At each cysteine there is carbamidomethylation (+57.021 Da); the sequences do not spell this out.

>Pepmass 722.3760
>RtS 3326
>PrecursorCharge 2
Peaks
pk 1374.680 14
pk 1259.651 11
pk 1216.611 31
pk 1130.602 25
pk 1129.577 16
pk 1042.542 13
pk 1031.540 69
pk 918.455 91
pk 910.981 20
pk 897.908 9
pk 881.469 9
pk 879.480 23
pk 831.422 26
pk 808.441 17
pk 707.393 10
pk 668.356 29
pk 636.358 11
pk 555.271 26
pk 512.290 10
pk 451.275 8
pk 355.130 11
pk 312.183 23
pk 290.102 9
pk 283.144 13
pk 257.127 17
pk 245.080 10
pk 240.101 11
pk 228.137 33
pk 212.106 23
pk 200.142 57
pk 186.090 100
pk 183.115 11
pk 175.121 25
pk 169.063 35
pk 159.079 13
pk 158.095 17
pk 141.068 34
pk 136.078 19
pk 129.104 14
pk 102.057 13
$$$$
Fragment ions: y1 at 175.121, y5 at 636.358, y6 at 707.393, y7 at 808.441, y8 at 879.480, y9 at 1042.542, y10 at 1129.577, y11 at 1216.611, b2 at 228.137, y1-17 at 158.095, a2 at 200.142, Y immonium at 136.078
Potential peptides:
1) NLSSYATAFLNSR, 99%
PTMs: none
Formula: C63H98N18O21
Monoisotopic mass: 1442.7154 Da
Matched intensity: 28%
Backbone bonds with an ion: 8 of 12
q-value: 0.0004
Species: Carnobacterium maltaromaticum
Order not fixed by the main ion series: N1-L2, F9-S12
Apparently also in the isolation window: ANADSSDMDEVISYLNEHR (3+), giving b2 at 186.090, b3 at 257.127, y2 at 312.183, y4 at 555.271, y5 at 668.356, y6 at 831.422, y7 at 918.455, y8 at 1031.540, y9 at 1130.602, y10 at 1259.651, y11 at 1374.680

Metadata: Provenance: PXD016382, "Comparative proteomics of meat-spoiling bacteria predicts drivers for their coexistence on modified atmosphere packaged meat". Peptides were produced with trypsin as the protease. Acquisition details: instrument Q Exactive HF-X, fragmentation HCD.